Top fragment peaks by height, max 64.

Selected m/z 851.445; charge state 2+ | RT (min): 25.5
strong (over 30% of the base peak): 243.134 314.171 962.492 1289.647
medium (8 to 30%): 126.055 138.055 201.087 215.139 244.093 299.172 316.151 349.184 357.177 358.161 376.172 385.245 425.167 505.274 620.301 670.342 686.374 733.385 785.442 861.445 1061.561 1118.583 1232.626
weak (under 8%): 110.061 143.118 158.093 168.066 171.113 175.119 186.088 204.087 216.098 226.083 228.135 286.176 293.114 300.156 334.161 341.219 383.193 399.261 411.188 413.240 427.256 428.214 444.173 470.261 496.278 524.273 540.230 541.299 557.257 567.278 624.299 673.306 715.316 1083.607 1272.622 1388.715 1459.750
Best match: LEAVGNGVTQIN[Deamidated]GVSSR (99%)
Elemental formula: C70H120N22O27
Bonds covered: 13 of 16
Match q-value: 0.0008
Precursor neutral mass: 1700.875 Da
Ion assignments: 143.118 = internal AV-CO; 158.093 = y1-NH3; 171.113 = internal AV; 175.119 = y1; 201.087 = internal EA; 215.139 = a2; 228.135 = internal AVG; 243.134 = b2; 286.176 = a3; 300.156 = internal EAV; 314.171 = b3; 349.184 = y3; 357.177 = internal QIN[Deamidated]; 385.245 = a4; 413.240 = b4; 470.261 = b5; 505.274 = y5; 567.278 = b6-NH3; 620.301 = y6; 624.299 = b7-NH3; 733.385 = y7; 861.445 = y8; 962.492 = y9; 1061.561 = y10; 1118.583 = y11; 1232.626 = y12; 1272.622 = y13-NH3; 1289.647 = y13; 1388.715 = y14; 1459.750 = y15

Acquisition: Derived from Legionella pneumophila. The protein sample was treated with trypsin for digestion. For these measurements the instrument was Q Exactive and fragmentation was done by HCD.